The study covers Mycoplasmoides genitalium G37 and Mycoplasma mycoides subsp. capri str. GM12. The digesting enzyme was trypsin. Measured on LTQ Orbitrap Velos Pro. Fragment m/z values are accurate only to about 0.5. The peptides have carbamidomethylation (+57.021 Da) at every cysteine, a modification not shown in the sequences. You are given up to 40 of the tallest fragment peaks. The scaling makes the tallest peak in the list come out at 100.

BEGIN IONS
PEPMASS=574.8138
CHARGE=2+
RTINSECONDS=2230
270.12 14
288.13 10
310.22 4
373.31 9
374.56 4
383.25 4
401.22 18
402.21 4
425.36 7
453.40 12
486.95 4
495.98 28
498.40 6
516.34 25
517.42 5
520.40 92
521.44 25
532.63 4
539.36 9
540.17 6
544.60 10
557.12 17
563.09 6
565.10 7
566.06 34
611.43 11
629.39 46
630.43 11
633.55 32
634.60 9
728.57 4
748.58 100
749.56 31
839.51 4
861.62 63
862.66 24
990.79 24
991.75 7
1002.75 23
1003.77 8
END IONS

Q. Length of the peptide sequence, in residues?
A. Its length is 10 residues.

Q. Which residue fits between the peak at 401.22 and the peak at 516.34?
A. Between the peaks lies a gap of 115.12, matching aspartate (D), for which the residue mass is 115.03.

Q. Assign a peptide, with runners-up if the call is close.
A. ASELDIPLYK, 99%

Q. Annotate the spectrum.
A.
m/z 270.12: b3-H2O
m/z 288.13: b3
m/z 310.22: y2
m/z 373.31: a4
m/z 383.25: b4-H2O
m/z 401.22: b4
m/z 402.21: b4 M+1
m/z 486.95: y8-H2O^2+
m/z 495.98: y8^2+
m/z 498.40: b5-H2O
m/z 516.34: b5
m/z 517.42: b5 M+1
m/z 520.40: y4
m/z 521.44: y4 M+1
m/z 539.36: y9^2+
m/z 566.06: parent-H2O^2+
m/z 611.43: b6-H2O
m/z 629.39: b6
m/z 630.43: b6 M+1
m/z 633.55: y5
m/z 634.60: y5 M+1
m/z 748.58: y6
m/z 749.56: y6 M+1
m/z 839.51: b8
m/z 861.62: y7
m/z 862.66: y7 M+1
m/z 990.79: y8
m/z 991.75: y8 M+1
m/z 1002.75: b9
m/z 1003.77: b9 M+1

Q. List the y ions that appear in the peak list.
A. y2, y4, y5, y6, y7, y8 and y9.